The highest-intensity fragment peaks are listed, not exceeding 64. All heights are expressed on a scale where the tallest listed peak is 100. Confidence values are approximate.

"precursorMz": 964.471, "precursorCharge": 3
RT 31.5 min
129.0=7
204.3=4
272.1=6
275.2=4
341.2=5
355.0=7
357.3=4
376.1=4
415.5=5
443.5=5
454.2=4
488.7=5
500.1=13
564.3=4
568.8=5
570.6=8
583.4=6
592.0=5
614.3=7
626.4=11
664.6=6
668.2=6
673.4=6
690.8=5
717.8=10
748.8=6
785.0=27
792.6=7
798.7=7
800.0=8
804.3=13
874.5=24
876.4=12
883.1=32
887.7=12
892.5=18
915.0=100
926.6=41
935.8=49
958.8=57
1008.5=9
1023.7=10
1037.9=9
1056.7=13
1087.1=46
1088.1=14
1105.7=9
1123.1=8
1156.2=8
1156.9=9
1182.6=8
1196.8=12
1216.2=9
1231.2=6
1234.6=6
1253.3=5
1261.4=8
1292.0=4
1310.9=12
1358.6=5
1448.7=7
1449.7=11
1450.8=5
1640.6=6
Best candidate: DRVEHLRDTEPGPTGGGTVGSSGEEVPR 0.90
Elemental formula: C118H191N39O46 | Monoisotopic mass: 2890.3805 Da | Intensity explained: 35% | Backbone bonds with an ion: 4 of 27 | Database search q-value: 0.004 | Taxon: Mus musculus | Neutral mass: 2890.391 Da | Residues the ladder does not order: R2-D8, T9-E10, P11-G17, T18-R28
Marked peaks:
- b4 or y4, 500.1
- b10^2 or b18^3, 626.4
- y6-18, 668.2
- y26^3 or b26^3, 874.5
- y19-18^2, 876.4
- b17^2, 887.7
- y27^3, 926.6
- y20^2, 935.8
- p-18^3, 958.8
- b9-17, 1105.7
- b23-18^2, 1123.1
- y24^2 or b24^2, 1196.8
- b10-17, 1234.6
- y26^2 or b26^2, 1310.9
- y18, 1640.6

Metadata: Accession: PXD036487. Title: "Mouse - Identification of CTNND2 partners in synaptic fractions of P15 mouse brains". Sample organism: Mus musculus. Proteins were subjected to digestion with trypsin. The instrument was Orbitrap Fusion, and the fragmentation method was HCD. The fragment scans are low resolution (about ±0.5 m/z).